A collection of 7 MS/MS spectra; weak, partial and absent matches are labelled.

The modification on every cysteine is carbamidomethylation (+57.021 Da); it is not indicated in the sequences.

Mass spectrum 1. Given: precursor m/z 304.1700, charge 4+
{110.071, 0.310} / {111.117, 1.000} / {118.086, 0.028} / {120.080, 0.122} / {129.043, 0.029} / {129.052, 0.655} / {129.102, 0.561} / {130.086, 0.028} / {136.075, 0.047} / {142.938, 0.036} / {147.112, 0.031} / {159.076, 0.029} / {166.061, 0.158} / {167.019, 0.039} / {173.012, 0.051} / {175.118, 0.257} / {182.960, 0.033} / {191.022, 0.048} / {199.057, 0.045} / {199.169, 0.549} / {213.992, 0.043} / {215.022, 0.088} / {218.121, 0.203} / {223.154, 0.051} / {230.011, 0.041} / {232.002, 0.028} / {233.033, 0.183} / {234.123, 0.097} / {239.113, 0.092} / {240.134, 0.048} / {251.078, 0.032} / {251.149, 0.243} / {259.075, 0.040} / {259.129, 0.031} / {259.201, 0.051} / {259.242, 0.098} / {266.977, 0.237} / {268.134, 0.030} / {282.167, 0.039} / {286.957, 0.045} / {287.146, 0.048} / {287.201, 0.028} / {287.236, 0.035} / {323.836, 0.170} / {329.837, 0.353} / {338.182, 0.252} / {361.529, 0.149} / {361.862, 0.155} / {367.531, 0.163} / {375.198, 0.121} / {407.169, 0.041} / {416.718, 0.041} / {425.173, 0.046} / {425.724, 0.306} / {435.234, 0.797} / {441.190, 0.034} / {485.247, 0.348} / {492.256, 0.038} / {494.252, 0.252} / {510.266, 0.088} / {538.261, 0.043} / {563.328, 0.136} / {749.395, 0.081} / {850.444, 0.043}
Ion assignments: immonium H (110.071), immonium Y (136.075), y(1)+ (175.118), y(3)++ (218.121), y(4)++ (282.167), y(8)+++ (329.837), y(2)+ (338.182), y(9)+++ (367.531), y(6)++ (375.198), y(7)-H2O++ (416.718), internal HTGE (425.173), y(7)++ (425.724), y(3)+ (435.234), y(8)-H2O++ (485.247), y(8)++ (494.252), y(4)+ (563.328), y(6)+ (749.395), y(7)+ (850.444)
Putative IDs:
* IIHTGEKPYR, about even
* ILHTGEKPYR, less likely

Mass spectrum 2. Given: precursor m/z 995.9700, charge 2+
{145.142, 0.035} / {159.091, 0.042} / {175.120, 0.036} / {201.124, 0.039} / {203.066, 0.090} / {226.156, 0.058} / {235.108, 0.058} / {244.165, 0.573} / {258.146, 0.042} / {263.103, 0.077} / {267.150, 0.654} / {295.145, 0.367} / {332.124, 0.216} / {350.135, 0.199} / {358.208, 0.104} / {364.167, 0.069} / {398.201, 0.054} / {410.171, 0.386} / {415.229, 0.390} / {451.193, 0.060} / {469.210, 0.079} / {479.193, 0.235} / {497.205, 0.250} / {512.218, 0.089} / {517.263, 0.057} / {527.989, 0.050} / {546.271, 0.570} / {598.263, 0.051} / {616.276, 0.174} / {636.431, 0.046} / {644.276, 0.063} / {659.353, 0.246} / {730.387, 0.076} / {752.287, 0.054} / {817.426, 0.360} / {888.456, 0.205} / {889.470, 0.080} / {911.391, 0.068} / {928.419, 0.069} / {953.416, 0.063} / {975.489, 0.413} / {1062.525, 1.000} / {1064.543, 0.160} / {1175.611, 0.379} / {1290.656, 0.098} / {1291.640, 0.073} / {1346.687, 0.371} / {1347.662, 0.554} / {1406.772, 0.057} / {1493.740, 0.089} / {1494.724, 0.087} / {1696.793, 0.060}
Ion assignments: internal LS (201.124), internal DS (203.066), y(2)-H2O+ (226.156), internal SF (235.108), y(2)+ (244.165), internal FD (263.103), a(2)+ (267.150), b(2)+ (295.145), internal FDS-H2O (332.124), internal FDS (350.135), y(3)+ (358.208), y(4)-NH3+ (398.201), b(3)+ (410.171), y(4)+ (415.229), a(4)+ (469.210), b(4)-H2O+ (479.193), b(4)+ (497.205), y(5)+ (546.271), a(5)+ (616.276), b(5)+ (644.276), y(6)+ (659.353), y(7)+ (730.387), y(8)+ (817.426), y(9)+ (888.456), b(8)-NH3+ (911.391), b(8)+ (928.419), y(10)+ (975.489), y(11)+ (1062.525), y(12)+ (1175.611), y(14)+ (1346.687), y(15)+ (1493.740)
Putative IDs:
* FFDSFGNLSSASAIMGNPK with an M+1 precursor, more likely than not
* FFDSFGN(+0.98)LSSASAIMGNPK, less likely

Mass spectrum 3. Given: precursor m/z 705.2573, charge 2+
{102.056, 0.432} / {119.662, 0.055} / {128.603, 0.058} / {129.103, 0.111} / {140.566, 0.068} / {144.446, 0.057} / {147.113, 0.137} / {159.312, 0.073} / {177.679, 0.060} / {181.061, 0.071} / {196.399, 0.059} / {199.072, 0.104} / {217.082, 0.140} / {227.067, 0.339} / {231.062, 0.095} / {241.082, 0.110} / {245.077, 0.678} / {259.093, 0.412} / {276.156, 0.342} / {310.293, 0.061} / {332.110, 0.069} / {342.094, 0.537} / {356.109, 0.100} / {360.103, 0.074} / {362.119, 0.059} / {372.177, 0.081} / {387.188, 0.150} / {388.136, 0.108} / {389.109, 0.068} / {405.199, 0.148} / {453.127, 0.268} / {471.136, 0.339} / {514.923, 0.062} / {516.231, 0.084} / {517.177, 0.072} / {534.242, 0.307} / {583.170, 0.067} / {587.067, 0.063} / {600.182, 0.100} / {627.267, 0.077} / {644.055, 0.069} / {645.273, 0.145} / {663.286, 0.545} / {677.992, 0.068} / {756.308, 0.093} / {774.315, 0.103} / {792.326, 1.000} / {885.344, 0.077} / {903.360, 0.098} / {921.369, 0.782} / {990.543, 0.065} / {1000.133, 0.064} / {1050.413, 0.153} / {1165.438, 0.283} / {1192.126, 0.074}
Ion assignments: a(1)+ (102.056), y(1)-H2O+ (129.103), y(1)+ (147.113), a(2)+ (217.082), b(2)-H2O+ (227.067), internal DD (231.062), internal EE-H2O (241.082), b(2)+ (245.077), internal EE (259.093), y(2)+ (276.156), a(3)+ (332.110), b(3)-H2O+ (342.094), b(3)+ (360.103), y(3)-H2O+ (387.188), internal EEE (388.136), y(3)+ (405.199), b(4)-H2O+ (471.136), y(4)-H2O+ (516.231), internal EEEE (517.177), y(4)+ (534.242), b(5)-H2O+ (600.182), y(5)-H2O+ (645.273), y(5)+ (663.286), y(6)-H2O+ (774.315), y(6)+ (792.326), y(7)-H2O+ (903.360), y(7)+ (921.369), y(8)+ (1050.413), y(9)+ (1165.438)
Putative IDs:
* EDDEEEEEEEK, highly likely

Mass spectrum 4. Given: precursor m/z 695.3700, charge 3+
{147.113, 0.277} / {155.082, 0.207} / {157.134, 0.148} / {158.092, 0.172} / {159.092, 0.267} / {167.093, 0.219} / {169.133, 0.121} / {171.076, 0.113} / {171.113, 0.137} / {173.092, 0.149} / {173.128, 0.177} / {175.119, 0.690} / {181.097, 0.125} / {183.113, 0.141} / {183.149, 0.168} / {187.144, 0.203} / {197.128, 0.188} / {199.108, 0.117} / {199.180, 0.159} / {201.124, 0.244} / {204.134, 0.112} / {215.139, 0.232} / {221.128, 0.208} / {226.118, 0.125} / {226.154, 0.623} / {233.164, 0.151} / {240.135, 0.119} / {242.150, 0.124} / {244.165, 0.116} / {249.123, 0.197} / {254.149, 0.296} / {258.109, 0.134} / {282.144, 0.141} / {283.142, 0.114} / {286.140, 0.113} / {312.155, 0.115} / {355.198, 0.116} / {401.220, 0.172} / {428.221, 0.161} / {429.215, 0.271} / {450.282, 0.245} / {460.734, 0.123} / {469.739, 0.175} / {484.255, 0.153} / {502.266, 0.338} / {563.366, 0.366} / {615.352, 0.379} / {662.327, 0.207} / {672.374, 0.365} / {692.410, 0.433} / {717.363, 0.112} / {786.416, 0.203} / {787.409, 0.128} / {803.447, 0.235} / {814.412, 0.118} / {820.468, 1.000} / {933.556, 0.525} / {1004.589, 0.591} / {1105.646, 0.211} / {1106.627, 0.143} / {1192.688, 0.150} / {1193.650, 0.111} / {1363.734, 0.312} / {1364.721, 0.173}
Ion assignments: y(1)-NH3+ (158.092), y(1)+ (175.119), y(3)+ (450.282), y(4)+ (563.366), y(5)+ (692.410), y(6)-NH3+ (803.447), y(6)+ (820.468), y(7)+ (933.556), y(8)+ (1004.589), y(9)+ (1105.646), y(12)+ (1363.734)
Putative IDs:
* (+42.01)-M(+15.99)AVTFIGNSTAIQELFKR, almost certain

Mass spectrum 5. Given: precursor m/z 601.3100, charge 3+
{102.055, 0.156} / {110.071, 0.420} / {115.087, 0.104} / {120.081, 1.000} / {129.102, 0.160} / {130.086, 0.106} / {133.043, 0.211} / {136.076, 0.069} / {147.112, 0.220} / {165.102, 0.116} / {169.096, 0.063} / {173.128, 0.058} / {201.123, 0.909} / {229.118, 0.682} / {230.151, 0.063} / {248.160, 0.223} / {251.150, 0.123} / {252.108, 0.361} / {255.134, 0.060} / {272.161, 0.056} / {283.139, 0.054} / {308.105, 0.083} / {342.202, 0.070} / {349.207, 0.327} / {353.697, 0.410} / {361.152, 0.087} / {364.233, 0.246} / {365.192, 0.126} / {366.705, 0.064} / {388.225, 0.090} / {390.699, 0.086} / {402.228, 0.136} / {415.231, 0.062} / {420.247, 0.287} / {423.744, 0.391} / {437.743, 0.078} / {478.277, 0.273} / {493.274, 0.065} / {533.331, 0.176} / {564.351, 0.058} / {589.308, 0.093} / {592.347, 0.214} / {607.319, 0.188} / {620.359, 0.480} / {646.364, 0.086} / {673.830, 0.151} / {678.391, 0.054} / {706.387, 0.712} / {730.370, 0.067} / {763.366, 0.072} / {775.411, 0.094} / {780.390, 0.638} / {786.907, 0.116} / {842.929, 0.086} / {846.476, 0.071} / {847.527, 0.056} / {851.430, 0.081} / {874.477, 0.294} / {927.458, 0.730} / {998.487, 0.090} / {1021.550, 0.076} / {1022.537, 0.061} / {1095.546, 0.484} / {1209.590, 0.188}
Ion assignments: immonium E (102.055), immonium H (110.071), immonium F (120.081), y(1)-H2O+ (129.102), y(1)-NH3+ (130.086), immonium C(cam) (133.043), y(1)+ (147.112), internal PA (169.096), a(2)+ (201.123), b(2)+ (229.118), y(2)-H2O+ (230.151), y(2)+ (248.160), internal LH (251.150), internal HN (252.108), internal SLA (272.161), internal NPA (283.139), internal FC (308.105), b(3)+ (342.202), y(3)+ (349.207), b(6)++ (353.697), internal CSL (361.152), internal LLH (364.233), internal LHN (365.192), y(7)++ (390.699), b(7)++ (402.228), y(4)+ (420.247), b(8)++ (437.743), internal LLHN (478.277), internal ELLH (493.274), y(5)+ (533.331), a(5)+ (564.351), b(5)+ (592.347), y(6)+ (620.359), y(12)++ (673.830), a(6)+ (678.391), b(6)+ (706.387), y(13)++ (730.370), y(7)-NH3+ (763.366), y(7)+ (780.390), y(14)++ (786.907), y(15)-NH3++ (842.929), a(8)+ (846.476), y(15)++ (851.430), b(8)+ (874.477), y(8)+ (927.458), y(9)+ (998.487), b(9)+ (1021.550), y(10)+ (1095.546), y(11)+ (1209.590)
Putative IDs:
* VELLHNPAFCSLATTK with an M+1 precursor, highly likely

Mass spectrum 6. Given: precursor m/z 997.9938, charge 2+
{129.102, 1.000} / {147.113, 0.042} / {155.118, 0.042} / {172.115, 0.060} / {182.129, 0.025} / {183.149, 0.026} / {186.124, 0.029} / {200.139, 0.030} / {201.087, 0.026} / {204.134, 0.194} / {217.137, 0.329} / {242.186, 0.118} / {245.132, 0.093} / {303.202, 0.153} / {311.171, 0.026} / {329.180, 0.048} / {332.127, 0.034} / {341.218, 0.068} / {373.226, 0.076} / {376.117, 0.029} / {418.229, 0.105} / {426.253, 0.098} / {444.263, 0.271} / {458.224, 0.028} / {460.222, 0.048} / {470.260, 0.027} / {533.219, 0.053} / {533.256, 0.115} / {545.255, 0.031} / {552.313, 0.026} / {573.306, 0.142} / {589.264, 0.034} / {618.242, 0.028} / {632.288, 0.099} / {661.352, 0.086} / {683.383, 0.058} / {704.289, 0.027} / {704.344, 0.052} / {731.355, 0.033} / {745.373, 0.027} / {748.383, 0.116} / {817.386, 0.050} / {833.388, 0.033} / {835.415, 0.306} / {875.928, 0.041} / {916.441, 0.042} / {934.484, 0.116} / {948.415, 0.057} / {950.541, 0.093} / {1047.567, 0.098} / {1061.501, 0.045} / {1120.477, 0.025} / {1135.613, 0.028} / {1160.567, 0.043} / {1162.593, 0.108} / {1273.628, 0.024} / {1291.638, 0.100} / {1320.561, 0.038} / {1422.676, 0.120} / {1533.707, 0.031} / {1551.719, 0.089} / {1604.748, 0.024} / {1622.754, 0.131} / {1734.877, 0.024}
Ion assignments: y(1)-H2O+ (129.102), y(1)+ (147.113), y(2)-H2O+ (186.124), internal KA (200.139), internal AE (201.087), y(2)+ (204.134), a(2)+ (217.137), internal LK (242.186), b(2)+ (245.132), y(3)+ (303.202), internal KAE-H2O (311.171), internal KAE (329.180), internal AEM (332.127), b(3)+ (373.226), internal MED (376.117), y(4)+ (418.229), b(4)-H2O+ (426.253), b(4)+ (444.263), internal KDDV (458.224), internal KAEM (460.222), y(5)+ (533.256), b(5)+ (573.306), y(6)+ (661.352), b(6)+ (704.344), y(7)-NH3+ (731.355), y(7)+ (748.383), b(7)+ (833.388), y(8)+ (835.415), y(16)++ (875.928), y(9)+ (934.484), b(8)+ (948.415), y(10)+ (1047.567), b(9)+ (1061.501), b(10)+ (1160.567), y(11)+ (1162.593), y(12)-H2O+ (1273.628), y(12)+ (1291.638), y(13)+ (1422.676), y(14)-H2O+ (1533.707), y(14)+ (1551.719), y(15)-H2O+ (1604.748), y(15)+ (1622.754)
Putative IDs:
* MLKAEMEDLVSSKDDVGK, almost certain

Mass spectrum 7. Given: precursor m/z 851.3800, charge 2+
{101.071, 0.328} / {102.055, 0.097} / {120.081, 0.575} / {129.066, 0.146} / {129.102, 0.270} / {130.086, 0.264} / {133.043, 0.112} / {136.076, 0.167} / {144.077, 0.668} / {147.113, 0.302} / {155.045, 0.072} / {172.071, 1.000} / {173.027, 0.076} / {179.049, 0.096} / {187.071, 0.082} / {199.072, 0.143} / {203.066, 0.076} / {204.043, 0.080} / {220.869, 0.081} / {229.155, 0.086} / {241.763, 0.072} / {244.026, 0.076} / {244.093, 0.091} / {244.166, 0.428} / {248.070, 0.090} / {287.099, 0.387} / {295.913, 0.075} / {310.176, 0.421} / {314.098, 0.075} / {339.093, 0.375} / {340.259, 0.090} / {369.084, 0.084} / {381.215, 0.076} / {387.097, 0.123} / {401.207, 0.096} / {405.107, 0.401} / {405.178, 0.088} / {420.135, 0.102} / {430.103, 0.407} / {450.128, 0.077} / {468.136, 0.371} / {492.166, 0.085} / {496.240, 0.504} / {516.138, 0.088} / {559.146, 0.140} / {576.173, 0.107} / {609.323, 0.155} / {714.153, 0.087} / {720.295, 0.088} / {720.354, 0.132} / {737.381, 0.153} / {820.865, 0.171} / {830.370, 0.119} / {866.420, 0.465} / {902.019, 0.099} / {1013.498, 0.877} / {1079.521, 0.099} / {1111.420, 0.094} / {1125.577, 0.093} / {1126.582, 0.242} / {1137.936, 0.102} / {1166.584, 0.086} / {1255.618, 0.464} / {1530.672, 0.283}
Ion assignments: immonium Q (101.071), immonium E (102.055), immonium F (120.081), y(1)-H2O+ (129.102), y(1)-NH3+ (130.086), immonium C(cam) (133.043), immonium Y (136.076), a(1)+ (144.077), y(1)+ (147.113), b(1)+ (172.071), internal GE (187.071), b(2)+ (287.099), y(2)+ (310.176), internal N(+0.98)CE-H2O (387.097), internal N(+0.98)CE (405.107), internal FEQ (405.178), b(3)-NH3+ (430.103), y(4)+ (496.240), b(4)-NH3+ (559.146), b(4)+ (576.173), y(5)+ (609.323), y(6)-NH3+ (720.354), y(6)+ (737.381), y(7)+ (866.420), y(8)+ (1013.498), y(9)+ (1126.582), y(10)+ (1255.618), y(12)+ (1530.672)
Putative IDs:
* (+43.01)-QN(+0.98)CELFEQLGEYK, almost certain

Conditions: The origin of the sample is Homo sapiens. The peptides result from digestion with trypsin. Fragmentation: HCD.